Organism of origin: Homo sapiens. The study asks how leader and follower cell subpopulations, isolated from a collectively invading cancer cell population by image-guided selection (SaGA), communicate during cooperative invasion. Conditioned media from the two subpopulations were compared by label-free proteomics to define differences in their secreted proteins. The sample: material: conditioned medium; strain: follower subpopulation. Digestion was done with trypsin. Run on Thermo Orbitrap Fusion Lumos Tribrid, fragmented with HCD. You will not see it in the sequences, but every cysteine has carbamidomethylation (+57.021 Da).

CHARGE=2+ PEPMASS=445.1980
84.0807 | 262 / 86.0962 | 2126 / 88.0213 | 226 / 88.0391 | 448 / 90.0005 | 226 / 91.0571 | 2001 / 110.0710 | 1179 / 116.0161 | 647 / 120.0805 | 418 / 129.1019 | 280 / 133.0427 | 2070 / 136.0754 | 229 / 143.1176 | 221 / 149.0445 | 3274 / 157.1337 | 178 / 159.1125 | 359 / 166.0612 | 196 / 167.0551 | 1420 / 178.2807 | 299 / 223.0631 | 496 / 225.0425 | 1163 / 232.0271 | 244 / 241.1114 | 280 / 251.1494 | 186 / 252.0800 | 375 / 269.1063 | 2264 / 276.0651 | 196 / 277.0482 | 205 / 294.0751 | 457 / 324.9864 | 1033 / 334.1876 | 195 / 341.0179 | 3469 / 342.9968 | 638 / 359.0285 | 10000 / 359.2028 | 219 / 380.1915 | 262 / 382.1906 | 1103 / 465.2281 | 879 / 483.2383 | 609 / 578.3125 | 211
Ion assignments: y_2 +CD = 294.0751; b_2 +MH = 269.1063; b_3 +I = 382.1906; b_4 +T = 483.2383; y_2-H2O = 276.0651; b_4-H2O = 465.2281; b_5-H2O = 578.3125; a_2 = 241.1114; imm. L/I = 86.0962; imm. D = 88.0391; imm. H = 110.0710; imm. C(cam) = 133.0427
Suggested sequence: MHITLCD
Estimated confidence: probable
Other possibilities: none in contention
Mods: only the fixed ones
Formula: C36H60N10O12S2
Error: -2.1 ppm
Matched intensity: 29%
Backbone bonds with an ion: 4 of 6